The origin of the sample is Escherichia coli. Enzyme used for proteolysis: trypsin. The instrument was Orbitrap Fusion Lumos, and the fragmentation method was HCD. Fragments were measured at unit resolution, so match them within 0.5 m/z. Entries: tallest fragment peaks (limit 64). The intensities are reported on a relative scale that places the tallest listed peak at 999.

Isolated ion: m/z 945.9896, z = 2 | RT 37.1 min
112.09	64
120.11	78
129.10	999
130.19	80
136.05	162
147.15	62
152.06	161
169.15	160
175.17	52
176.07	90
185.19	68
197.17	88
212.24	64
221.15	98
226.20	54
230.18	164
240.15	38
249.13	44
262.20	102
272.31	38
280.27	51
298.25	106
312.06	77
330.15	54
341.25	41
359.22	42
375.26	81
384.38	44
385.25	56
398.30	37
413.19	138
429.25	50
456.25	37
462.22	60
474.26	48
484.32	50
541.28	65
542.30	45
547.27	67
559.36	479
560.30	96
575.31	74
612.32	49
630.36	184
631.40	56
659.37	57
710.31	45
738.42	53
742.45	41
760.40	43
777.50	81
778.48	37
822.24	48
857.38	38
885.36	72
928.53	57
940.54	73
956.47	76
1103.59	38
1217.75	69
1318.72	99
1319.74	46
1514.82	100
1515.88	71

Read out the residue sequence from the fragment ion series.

Charge 2+ and m/z 945.9896 put the neutral mass of the precursor at 1889.965 Da.

Here is the y series, read from the C-terminus and starting from water plus a proton (19.018):
y1 147.15: +128.13 = K/Q
y2 262.20: +115.05 = D
y3 375.26: +113.06 = L/I
y4 462.22: +86.96 = S
y5 559.36: +97.14 = P
y6 630.36: +71.00 = A
y7 777.50: +147.14 = F
y8 940.54: +163.04 = Y
y9 1103.59: +163.05 = Y
y ion 1217.75: +114.16 = a mass that would fit N, or G + G
y ion 1318.72: +100.97 = T
y ion 1514.82: +196.10 = perhaps P + V (order unknown)
From the final y ion to the full peptide (MH+): 376.15 = residues left unassigned

With a proton (1.007) as the starting point, the b ladder from the N-terminus reads:
b2 249.13: +248.12 = perhaps F + T, or M(+15.99) + T (order unknown)
b4 474.26: +225.13 = perhaps K/Q + P (order unknown)

Joining the ladders at b 249.13 and y 1514.82: 128.03 = K/Q
Joining the ladders at b 474.26 and y 1514.82: 97.10 = P
Joining the ladders at b 474.26 and y 1318.72: 99.00 = V

From these steps alone: [gap 248.12](K/Q)PVT[gap 114.16]YYFAPSLD(K/Q). L stands for leucine or isoleucine, which have the same mass.

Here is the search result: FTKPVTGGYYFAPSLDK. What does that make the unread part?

FT weighs 248.116, for the gap of 248.12.
GG weighs 114.043, for the gap of 114.16.
Peptide mass: 1889.956 Da (calculated).

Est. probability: 0.99
Peak labels: {"y1-H2O+": 129.10, "immonium Y": 136.05, "y1+": 147.15, "a2+": 221.15, "b2+": 249.13, "y2+": 262.20, "b3-H2O+": 359.22, "y3+": 375.26, "b4-H2O+": 456.25, "y4+": 462.22, "b4+": 474.26, "y5-H2O+": 541.28, "y5+": 559.36, "y5+ isotope": 560.30, "y6-H2O+": 612.32, "y6+": 630.36, "y6+ isotope": 631.40, "y7+": 777.50, "y7+ isotope": 778.48, "y8+": 940.54, "y9+": 1103.59, "y11+": 1217.75, "y12+": 1318.72, "y12+ isotope": 1319.74, "y14+": 1514.82, "y14+ isotope": 1515.88}